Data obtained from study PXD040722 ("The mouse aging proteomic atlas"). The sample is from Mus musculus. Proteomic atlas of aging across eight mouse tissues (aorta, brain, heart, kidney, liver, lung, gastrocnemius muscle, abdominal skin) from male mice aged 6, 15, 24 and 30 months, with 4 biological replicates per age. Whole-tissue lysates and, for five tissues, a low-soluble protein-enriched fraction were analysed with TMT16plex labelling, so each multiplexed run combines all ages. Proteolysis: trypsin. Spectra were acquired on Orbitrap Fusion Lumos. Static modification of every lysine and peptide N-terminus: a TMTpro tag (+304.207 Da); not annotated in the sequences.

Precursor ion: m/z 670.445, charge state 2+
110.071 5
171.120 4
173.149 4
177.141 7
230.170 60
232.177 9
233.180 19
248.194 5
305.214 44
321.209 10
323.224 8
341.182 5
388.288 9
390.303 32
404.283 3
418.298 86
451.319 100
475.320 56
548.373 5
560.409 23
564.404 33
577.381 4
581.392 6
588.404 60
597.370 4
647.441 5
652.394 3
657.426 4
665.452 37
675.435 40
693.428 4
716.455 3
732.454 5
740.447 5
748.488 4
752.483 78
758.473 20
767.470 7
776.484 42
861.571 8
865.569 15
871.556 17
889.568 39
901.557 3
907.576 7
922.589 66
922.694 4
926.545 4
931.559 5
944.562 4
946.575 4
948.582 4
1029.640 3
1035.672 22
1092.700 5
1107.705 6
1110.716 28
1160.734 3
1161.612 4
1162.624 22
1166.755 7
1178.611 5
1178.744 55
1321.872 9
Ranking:
- LGISTIK - near certain, 99%
Formula: C49[13C]14H112N10[15N]4O16; Backbone bonds with an ion: 6 of 6; Protein: Glycine amidinotransferase, mitochondrial (Gatm, Q9D964); Observed mass: 1338.875 Da; Residues the ladder does not order: none
Identified fragments: {"305.21": "tag ion", "390.30": "a1", "418.30": "b1", "451.32": "y1", "475.32": "b2", "560.41": "a3", "564.40": "y2", "588.40": "b3", "647.44": "y3-H2O", "657.43": "b4-H2O", "665.45": "y3", "675.44": "b4", "748.49": "a5", "752.48": "y4", "758.47": "b5-H2O", "776.48": "b5", "861.57": "a6", "865.57": "y5", "871.56": "b6-H2O", "889.57": "b6", "922.59": "y6"}